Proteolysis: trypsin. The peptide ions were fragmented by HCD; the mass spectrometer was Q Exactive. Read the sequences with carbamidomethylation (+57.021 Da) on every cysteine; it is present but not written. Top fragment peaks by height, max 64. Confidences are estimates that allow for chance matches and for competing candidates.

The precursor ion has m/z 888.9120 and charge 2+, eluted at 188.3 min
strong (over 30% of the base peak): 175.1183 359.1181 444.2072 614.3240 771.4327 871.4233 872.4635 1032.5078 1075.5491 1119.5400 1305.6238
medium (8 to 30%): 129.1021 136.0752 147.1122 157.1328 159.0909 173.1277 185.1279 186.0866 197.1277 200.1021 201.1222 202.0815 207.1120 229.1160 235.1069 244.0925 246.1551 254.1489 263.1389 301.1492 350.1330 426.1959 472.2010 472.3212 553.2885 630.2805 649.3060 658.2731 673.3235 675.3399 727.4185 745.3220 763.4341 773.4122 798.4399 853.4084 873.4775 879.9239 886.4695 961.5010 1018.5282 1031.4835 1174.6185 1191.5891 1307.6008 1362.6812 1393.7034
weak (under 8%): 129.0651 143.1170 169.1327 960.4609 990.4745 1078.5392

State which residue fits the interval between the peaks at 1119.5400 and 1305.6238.
Peak-to-peak difference 186.0838; matches tryptophan (W), residue mass 186.0793.

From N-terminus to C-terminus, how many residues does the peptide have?
Residues: 16.

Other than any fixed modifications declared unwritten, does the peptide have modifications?
None.

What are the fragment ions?
175.1183 y1; 246.1551 y2; 472.3212 y4; 771.4327 y7; 1032.5078 y9; 1119.5400 y10; 1305.6238 y11; 129.0651 b2; 244.0925 b3; 359.1181 b4; 472.2010 b5; 658.2731 b6; 444.2072 a5; 159.0909 immonium W

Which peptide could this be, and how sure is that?
* AGDDIWSCTPSDLIAR, probability 99%

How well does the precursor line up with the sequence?
The m/z calculates to 888.9147, so the error is -3.0 ppm.